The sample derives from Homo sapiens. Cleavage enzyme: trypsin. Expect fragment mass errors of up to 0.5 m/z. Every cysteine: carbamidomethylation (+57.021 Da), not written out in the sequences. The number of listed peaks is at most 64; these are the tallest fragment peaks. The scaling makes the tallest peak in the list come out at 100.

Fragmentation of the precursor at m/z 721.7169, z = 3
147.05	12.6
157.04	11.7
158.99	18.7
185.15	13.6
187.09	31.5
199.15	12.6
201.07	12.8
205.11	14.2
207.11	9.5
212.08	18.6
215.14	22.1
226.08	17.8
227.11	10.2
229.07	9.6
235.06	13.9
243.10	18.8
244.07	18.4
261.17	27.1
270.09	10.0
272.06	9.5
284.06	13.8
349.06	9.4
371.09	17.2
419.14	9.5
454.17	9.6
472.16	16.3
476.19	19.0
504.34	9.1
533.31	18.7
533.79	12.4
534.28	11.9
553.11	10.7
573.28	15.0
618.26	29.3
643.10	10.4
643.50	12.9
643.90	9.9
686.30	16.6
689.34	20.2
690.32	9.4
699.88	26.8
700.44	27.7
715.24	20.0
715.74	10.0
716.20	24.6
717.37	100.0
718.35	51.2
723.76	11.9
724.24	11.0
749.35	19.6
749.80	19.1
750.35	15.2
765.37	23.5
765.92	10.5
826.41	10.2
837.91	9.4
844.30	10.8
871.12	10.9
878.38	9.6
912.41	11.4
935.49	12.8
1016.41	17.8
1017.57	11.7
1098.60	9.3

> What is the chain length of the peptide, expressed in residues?
18 residues.

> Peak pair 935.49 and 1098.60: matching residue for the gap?
They sit 163.11 apart, and that matches tyrosine (Y) (residue mass 163.06).

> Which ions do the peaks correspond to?
y1 +K = 147.05 | y2 +N = 261.17 | y4 +YE = 553.11 | y6 +VL = 765.37 | y7 +L = 878.38 | y8 +G = 935.49 | y9 +Y = 1098.60 | y12²⁺ +PHN = 723.76 | b5 = 618.26 | b6 +V = 717.37 | b8²⁺ +PH = 476.19 | b9²⁺ +N = 533.31 | b11²⁺ +YG = 643.50 | b12²⁺ +L = 699.88 | b13²⁺ +V = 749.35 | a2 or y2-H2O = 243.10 | b6+i = 718.35

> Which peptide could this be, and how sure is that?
{"NRFSLVPHNYGLVLYENK": 0.99}

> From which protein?
Protein Niban 2 (NIBAN2, Q96TA1), residues 87 to 104.